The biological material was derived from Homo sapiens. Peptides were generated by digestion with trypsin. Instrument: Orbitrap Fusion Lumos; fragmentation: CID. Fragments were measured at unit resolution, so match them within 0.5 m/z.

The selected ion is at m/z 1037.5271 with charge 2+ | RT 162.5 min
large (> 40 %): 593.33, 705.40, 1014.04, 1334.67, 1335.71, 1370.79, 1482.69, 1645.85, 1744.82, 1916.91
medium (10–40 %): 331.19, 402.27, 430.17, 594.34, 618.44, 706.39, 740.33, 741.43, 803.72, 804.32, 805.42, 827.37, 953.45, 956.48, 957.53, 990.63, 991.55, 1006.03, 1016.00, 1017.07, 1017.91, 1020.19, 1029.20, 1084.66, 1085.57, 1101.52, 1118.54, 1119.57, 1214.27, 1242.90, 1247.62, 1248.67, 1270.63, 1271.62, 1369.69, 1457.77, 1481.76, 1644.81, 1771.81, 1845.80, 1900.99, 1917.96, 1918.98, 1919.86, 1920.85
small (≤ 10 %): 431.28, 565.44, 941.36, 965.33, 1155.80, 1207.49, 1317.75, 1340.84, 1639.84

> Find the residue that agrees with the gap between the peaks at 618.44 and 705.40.
The peaks are 86.96 apart, matching serine (S) with residue mass 87.03.

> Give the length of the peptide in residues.
It contains 15 residues.

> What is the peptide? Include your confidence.
[TMT6plex]-TVYFSEQWVSSLNER [very high, 99%]

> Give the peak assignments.
y_5 = 618.44 | y_6 = 705.40 | y_7 = 804.32 | y_8 = 990.63 | y_9 = 1118.54 | y_10 = 1247.62 | y_11 = 1334.67 | y_12 = 1481.76 | y_12^2 = 741.43 | y_13 = 1644.81 | b_1 = 331.19 | b_2 = 430.17 | b_3 = 593.33 | b_4 = 740.33 | b_5 = 827.37 | b_6 = 956.48 | b_7 = 1084.66 | b_8 = 1270.63 | b_9 = 1369.69 | y_9-NH3 = 1101.52 | b_12-NH3 = 1639.84 | a_2 = 402.27 | a_3 = 565.44 | b_2 13C = 431.28 | y_8 13C = 991.55 | b_8 13C = 1271.62

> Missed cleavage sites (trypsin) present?
No.